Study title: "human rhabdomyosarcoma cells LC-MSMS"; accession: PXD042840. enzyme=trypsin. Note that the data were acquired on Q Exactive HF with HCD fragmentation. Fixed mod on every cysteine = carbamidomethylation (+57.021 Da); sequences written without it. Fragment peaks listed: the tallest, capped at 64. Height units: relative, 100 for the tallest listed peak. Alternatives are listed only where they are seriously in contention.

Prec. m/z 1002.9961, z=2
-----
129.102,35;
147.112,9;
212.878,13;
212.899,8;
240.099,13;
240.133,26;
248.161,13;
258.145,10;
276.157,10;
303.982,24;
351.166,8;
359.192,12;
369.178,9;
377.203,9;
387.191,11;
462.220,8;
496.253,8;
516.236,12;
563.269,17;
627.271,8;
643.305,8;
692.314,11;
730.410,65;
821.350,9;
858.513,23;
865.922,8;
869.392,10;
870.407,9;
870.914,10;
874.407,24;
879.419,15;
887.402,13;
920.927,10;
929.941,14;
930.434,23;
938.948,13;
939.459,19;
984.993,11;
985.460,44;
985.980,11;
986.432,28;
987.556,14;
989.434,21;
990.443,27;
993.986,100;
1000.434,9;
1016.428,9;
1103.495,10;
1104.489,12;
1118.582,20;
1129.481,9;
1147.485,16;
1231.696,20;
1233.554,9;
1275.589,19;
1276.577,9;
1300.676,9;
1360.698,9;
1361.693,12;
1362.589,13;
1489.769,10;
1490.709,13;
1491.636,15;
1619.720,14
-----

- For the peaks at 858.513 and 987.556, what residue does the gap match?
  The peaks are 129.043 apart, matching glutamate (E) with residue mass 129.043.

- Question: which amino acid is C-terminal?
  Lysine, i.e. K.

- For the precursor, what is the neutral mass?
  Multiplying (m/z − 1.00728) by 2 gives a neutral mass of 2003.978 Da.

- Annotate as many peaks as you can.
  precursor-H2O^2 (993.986), y6 (730.410), y1-H2O (129.102), b2-H2O (240.133), y14^2 (874.407), y7 (858.513), y9 (1118.582), b10 (1275.589), b9 (1147.485), b14^2 (879.419), y8 (987.556), b15^2 (929.941), y2 (248.161), b7 (887.402), b4 (516.236), y11+i (1361.693), a3 (359.192), b3 (387.191), b15-H2O^2 (920.927), b14-NH3^2 (870.914), b2 (258.145), y12 (1489.769), b7-H2O (869.392), y1 (147.112), y11 (1360.698), b8-H2O (1000.434), b14-H2O^2 (870.407), y3 (377.203), b9-H2O (1129.481), b3-H2O (369.178), y14-NH3^2 (865.922), b5-H2O (627.271)

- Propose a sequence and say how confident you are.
  1) EKEEEELMEKPQKETK (99%)

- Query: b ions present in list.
  b2, b3, b4, b7, b9, b10, b14 and b15.

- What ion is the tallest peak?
  Peak at m/z 993.986, assigned precursor-H2O^2: the whole peptide after loss of water.